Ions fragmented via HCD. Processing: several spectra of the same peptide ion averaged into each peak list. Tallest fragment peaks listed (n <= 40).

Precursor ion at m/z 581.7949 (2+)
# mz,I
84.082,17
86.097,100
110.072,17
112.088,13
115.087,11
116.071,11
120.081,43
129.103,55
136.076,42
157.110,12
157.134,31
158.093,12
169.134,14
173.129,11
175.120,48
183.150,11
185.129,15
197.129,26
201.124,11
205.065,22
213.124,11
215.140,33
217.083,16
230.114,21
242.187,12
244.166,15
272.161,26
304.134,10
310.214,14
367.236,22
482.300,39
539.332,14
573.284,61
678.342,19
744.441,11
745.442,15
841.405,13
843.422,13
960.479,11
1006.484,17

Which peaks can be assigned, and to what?
m/z 175.120: y1
m/z 843.422: y6
m/z 1006.484: y7
m/z 678.342: b5
m/z 841.405: b6
m/z 157.110: y1-H2O
m/z 158.093: y1-NH3
m/z 573.284: precursor-NH3^2
m/z 86.097: Imm-L/I
m/z 112.088: Imm-R-NH3
m/z 120.081: Imm-F
m/z 136.076: Imm-Y

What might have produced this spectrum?
RYLMNYFR
Match confidence: confident, 99%
Runners-up: nothing close

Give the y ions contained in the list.
y1, y6 and y7.

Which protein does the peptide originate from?
GTPase Der (der, P0A6P5), residues 436 to 443.